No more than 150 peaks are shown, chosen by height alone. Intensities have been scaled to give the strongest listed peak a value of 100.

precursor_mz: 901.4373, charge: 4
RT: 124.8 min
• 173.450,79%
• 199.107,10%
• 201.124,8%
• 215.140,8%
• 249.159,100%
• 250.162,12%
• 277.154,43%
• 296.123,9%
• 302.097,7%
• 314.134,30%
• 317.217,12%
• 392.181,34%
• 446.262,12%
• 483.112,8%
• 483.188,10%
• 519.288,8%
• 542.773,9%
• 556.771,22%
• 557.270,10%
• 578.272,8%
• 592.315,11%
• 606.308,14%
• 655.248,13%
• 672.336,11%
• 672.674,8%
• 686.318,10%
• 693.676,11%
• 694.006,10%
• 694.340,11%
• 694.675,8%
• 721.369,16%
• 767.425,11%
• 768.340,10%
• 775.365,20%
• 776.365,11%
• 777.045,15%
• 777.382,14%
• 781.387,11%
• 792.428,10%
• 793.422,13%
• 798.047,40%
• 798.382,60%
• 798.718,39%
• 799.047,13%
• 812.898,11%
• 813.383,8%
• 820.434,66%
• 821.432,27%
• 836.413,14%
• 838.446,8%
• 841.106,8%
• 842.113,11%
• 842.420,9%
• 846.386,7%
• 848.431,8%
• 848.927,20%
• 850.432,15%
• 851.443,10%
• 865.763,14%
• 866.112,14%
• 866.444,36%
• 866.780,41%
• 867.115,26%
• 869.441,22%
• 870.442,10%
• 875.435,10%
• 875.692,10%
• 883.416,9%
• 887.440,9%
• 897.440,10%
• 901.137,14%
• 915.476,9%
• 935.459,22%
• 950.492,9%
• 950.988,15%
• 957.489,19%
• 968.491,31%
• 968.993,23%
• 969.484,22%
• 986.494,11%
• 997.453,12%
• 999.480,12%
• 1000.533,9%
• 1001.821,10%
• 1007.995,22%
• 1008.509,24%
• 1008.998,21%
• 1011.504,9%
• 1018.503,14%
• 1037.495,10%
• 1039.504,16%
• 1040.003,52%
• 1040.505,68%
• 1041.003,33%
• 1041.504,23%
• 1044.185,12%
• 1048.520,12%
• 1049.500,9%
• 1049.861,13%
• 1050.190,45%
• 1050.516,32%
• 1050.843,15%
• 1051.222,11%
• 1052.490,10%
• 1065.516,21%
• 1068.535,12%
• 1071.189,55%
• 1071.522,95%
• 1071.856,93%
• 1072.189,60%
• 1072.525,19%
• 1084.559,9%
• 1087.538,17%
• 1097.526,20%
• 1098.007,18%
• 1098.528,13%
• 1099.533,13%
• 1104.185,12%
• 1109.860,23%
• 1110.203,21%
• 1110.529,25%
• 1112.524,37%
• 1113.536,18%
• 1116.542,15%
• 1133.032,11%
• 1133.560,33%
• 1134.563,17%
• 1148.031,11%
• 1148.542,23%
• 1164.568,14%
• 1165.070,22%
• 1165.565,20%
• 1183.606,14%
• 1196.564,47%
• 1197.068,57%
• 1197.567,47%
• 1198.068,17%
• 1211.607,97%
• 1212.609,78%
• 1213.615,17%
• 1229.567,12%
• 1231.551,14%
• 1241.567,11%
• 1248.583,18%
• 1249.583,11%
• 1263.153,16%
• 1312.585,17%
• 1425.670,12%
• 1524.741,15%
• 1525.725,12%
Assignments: 317.217 [y3]; 446.262 [y4]; 793.422 [y7]; 850.432 [y8]; 997.453 [y9]; 1312.585 [y12]; 1425.670 [y13]; 812.898 [y15(2+)]; 869.441 [y16(2+)]; 1040.003 [y19(2+)]; 693.676 [y19(3+)]; 1097.526 [y20(2+)]; 1148.031 [y21(2+)]; 1196.564 [y22(2+)]; 798.047 [y22(3+)]; 1071.189 [y29(3+)]; 277.154 [b2]; 392.181 [b3]; 1112.524 [b9]; 556.771 [b9(2+)]; 1211.607 [b10]; 606.308 [b10(2+)]; 1524.741 [b13]; 1248.583 [y12-CH4SO]; 1065.516 [y20-CH4SO(2+)]; 1164.568 [y22-CH4SO(2+)]; 249.159 [a2]; 1183.606 [a10]; 296.123 [int PTD-H2O]; 314.134 [int PTD]; 721.369 [int PPLHEF]; 250.162 [a2+i]; 557.270 [b9(2+)+i]; 694.006 [y19(3+)+i]; 694.340 [y19(3+)+2i]; 694.675 [y19(3+)+3i]; 798.382 [y22(3+)+i]; 798.718 [y22(3+)+2i]; 799.047 [y22(3+)+3i]; 851.443 [y8+i]; 1040.505 [y19(2+)+i]; 1041.003 [y19(2+)+2i]; 1041.504 [y19(2+)+3i]; 1071.522 [y29(3+)+i]; 1071.856 [y29(3+)+2i]; 1072.189 [y29(3+)+3i]; 1113.536 [b9+i]; 1148.542 [y21(2+)+i]; 1165.070 [y22-CH4SO(2+)+i]; 1165.565 [y22-CH4SO(2+)+2i]; 1197.068 [y22(2+)+i]; 1197.567 [y22(2+)+2i]; 1198.068 [y22(2+)+3i]; 1212.609 [b10+i]; 1213.615 [b10+2i]; 1249.583 [y12-CH4SO+i]
Proposed peptide: YLDPPLHEFVPTDPEDIKALAEDM(ox)GM(ox)TVEAVK
Probability correct: 99%
PTMs: oxidation on M24 and oxidation on M26 | Molecular formula: C160H248N36O54S2 | Calculated monoisotopic mass: 3601.7208 Da | Matched intensity: 53% | Bond coverage: 16 of 31 | Neutral mass: 3601.720 Da | Residues the ladder does not order: Y1-L2, P4-F9, P14-D16, K18-A19, A21-D23, M26-V28, A30-K32

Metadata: The peptides result from digestion with trypsin. Which instrument? Orbitrap Fusion.